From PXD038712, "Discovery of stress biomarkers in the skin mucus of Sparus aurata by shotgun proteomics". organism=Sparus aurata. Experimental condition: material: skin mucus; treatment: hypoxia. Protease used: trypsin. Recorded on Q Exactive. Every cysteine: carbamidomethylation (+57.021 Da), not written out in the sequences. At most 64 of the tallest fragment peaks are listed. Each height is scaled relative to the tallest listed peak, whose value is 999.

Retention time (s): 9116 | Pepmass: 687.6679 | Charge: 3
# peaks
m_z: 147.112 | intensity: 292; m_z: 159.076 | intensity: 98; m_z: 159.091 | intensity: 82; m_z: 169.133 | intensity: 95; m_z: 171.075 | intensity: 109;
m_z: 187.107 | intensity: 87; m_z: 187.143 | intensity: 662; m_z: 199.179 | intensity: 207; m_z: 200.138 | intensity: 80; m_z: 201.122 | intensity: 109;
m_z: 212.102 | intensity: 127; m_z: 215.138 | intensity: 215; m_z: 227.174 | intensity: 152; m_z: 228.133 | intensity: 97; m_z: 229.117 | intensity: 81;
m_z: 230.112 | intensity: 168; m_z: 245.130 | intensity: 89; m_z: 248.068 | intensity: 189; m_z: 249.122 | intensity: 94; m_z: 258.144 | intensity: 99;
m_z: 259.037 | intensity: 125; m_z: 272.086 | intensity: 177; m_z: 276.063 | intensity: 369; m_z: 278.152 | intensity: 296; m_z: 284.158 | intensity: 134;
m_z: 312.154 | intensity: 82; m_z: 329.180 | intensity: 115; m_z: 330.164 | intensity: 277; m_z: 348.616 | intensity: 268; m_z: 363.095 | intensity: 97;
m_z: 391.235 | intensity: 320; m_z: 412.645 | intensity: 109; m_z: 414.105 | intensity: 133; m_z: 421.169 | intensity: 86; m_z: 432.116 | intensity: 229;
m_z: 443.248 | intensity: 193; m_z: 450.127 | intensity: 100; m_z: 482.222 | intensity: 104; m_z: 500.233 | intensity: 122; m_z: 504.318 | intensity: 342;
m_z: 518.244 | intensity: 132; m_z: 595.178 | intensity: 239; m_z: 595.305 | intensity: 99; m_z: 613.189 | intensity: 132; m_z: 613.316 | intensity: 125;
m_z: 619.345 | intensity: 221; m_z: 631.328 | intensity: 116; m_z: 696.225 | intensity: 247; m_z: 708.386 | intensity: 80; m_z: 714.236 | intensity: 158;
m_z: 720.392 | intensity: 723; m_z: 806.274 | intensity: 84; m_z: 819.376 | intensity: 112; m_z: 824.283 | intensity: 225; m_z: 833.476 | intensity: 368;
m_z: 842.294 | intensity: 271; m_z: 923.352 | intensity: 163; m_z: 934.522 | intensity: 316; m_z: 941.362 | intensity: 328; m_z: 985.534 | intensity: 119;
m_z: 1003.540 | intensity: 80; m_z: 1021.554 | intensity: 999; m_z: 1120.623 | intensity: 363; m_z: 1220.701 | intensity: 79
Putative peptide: DCSSYTQVVSTLTDILMK [99%]
Mods: only the fixed ones
Elemental formula: C87H145N21O32S2
Error: +0.6 ppm
Bonds covered: 16 of 17
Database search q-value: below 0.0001
Organism: Sparus aurata
Peak assignments: 147.11 (y(1)), 278.15 (y(2)), 391.24 (y(3)), 504.32 (y(4)), 619.35 (y(5)), 720.39 (y(6)), 833.48 (y(7)), 934.52 (y(8)), 1021.55 (y(9)), 1120.62 (y(10)), 276.06 (b(2)), 363.10 (b(3)), 450.13 (b(4)), 613.19 (b(5)), 714.24 (b(6)), 842.29 (b(7)), 941.36 (b(8)), 1003.54 (y(9)-H2O), 432.12 (b(4)-H2O), 595.18 (b(5)-H2O), 696.23 (b(6)-H2O), 824.28 (b(7)-H2O), 923.35 (b(8)-H2O), 248.07 (a(2)), 187.11 (int. VS), 187.14 (int. TL-CO), 199.18 (int. IL-CO), 200.14 (int. QV-CO), 201.12 (int. DI-CO), 212.10 (int. TQ-H2O), 215.14 (int. TL), 227.17 (int. IL), 228.13 (int. QV), 229.12 (int. DI), 230.11 (int. TQ), 245.13 (int. LM), 312.15 (int. LTD-H2O), 329.18 (int. TQV), 330.16 (int. LTD), 443.25 (int. LTDI)